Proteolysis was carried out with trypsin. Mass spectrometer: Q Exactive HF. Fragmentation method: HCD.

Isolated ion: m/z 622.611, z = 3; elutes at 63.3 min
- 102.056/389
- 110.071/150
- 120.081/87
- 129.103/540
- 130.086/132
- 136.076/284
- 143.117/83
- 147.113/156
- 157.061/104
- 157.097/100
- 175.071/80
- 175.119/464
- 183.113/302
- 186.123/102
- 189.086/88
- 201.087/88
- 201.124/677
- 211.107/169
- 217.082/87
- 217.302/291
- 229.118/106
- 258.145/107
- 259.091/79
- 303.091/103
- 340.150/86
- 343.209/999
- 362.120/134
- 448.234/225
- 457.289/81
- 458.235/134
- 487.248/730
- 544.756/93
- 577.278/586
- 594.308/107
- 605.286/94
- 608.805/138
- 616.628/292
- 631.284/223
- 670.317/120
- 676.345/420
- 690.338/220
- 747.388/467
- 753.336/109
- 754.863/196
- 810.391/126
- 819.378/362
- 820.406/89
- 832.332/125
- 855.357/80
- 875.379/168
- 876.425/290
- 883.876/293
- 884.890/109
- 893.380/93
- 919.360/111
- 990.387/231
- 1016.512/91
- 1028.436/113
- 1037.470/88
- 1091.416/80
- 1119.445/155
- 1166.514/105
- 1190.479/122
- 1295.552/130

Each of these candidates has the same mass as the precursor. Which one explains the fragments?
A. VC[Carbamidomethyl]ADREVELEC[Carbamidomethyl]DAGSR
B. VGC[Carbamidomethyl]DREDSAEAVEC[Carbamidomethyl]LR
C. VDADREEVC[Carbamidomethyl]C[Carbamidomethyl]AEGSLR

B - VGC[Carbamidomethyl]DREDSAEAVEC[Carbamidomethyl]LR. Totals of matched b and y ions: 2 for A, 14 for B and 2 for C.

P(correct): 0.99
Peaks accounted for:
102.06: immonium E
129.10: a2
157.10: b2
175.12: y1
448.23: y3
577.28: y4
676.35: y5
747.39: y6
832.33: b7
855.36: y14++
876.43: y7
883.88: y15++
919.36: b8
990.39: b9
1119.45: b10
1190.48: b11